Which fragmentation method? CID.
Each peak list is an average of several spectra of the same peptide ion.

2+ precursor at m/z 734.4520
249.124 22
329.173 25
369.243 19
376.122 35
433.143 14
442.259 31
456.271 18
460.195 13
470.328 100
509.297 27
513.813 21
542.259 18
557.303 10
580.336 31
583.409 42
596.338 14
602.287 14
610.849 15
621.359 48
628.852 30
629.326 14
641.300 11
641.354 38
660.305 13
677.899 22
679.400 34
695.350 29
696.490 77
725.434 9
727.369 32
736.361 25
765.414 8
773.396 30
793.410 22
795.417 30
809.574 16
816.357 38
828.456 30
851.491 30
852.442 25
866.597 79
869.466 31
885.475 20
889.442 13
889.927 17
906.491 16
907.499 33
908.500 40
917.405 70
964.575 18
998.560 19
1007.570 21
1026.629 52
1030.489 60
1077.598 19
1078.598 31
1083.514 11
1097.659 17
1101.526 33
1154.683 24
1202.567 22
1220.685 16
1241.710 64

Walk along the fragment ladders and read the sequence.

For the precursor at m/z 734.4520 in charge state 2+, the neutral mass is 1466.889 Da.

y ladder as read from the C-terminus, with water plus a proton (19.018) as the base:
y ion 470.328: +451.310 = residues not identified by this step
y ion 583.409: +113.081 = L/I
y ion 696.490: +113.081 = L/I
y ion 809.574: +113.084 = L/I
y ion 866.597: +57.023 = G
y ion 1026.629: +160.032 = a gap, perhaps C + G
y ion 1097.659: +71.030 = A
y ion 1154.683: +57.024 = G
y ion 1241.710: +87.027 = S
Delta mass, final y ion to intact peptide (MH+): 226.19 = maybe L/I + L/I

Series: b; read from: N-terminus; start: a proton (1.007):
b ion 442.259: +441.252 = residues not identified by this step
b ion 602.287: +160.028 = a gap, perhaps C + G
b ion 885.475: +283.188 = residues not identified by this step
b ion 998.560: +113.085 = L/I
What is left from the last b ion to MH+ less water: 451.33 = residues not identified by this step

These singly charged ions give only part of the sequence: (226.19 Da)SGA(160.028 Da)GLLL(451.310 Da). Read L as L or I.

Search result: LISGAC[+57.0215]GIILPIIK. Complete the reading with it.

Gap 226.19 -> LI (226.168)
Gap 160.028 -> C[+57.0215] (160.031)
Gap 451.310 -> PIIK (451.316)
The whole peptide comes to 1466.889 Da, against 1466.889 measured.

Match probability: 99%
Identified fragments:
329.17 → internal ISGA
376.12 → internal SGAC[+57.0215]
442.26 → b5+
470.33 → y4+
513.81 → y9++
583.41 → y5+
602.29 → b6+
621.36 → y12++
641.30 → b7-H2O+
677.90 → y13++
696.49 → y6+
725.43 → p-H2O++
809.57 → y7+
866.60 → y8+
885.48 → b9+
998.56 → b10+
1026.63 → y9+
1077.60 → b11-H2O+
1097.66 → y10+
1154.68 → y11+
1241.71 → y12+